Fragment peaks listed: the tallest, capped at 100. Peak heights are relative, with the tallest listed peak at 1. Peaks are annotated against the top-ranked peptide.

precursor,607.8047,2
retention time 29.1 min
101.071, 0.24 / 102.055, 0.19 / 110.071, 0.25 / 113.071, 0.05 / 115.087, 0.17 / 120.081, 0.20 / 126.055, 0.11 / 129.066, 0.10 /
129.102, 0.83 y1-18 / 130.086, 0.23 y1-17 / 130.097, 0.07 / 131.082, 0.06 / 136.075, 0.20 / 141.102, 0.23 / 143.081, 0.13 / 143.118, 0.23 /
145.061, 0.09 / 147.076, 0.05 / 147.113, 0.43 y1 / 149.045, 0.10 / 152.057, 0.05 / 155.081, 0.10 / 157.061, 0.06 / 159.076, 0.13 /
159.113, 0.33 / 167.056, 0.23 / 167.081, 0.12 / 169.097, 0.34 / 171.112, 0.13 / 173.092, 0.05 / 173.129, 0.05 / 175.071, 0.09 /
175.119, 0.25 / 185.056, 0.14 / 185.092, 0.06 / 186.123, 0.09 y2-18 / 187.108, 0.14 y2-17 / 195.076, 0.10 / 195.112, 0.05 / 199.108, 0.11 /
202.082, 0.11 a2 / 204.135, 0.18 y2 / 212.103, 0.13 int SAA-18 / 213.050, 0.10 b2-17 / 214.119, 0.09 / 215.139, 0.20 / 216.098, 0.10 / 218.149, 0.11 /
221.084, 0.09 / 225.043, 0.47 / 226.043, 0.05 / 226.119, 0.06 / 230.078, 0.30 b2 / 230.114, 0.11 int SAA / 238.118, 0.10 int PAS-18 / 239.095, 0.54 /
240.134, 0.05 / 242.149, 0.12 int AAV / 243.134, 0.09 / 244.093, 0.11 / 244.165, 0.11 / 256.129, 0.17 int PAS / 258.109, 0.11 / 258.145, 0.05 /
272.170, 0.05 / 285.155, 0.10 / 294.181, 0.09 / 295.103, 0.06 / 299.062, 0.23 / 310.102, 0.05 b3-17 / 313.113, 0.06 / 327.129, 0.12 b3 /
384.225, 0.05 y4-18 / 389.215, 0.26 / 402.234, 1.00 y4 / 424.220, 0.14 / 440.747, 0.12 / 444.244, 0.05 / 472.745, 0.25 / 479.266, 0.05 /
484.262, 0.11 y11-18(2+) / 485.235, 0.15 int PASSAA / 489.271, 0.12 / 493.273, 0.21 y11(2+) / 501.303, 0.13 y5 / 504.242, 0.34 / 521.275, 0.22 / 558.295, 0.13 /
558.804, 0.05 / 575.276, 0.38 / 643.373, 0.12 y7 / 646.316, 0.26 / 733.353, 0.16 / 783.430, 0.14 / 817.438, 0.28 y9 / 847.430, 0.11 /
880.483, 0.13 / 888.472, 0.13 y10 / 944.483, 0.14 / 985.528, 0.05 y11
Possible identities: {"DNPASSAAVPTGK": "99%"}
Theoretical neutral mass: 1213.5939 Da
Bonds covered: 8 of 12
Taxon: Drosophila melanogaster
Precursor neutral mass: 1213.595 Da
Order not shown by the fragments: D1-N2, P10-T11

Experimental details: organism=Drosophila melanogaster. The peptides result from digestion with trypsin. Acquisition: HCD on Q Exactive.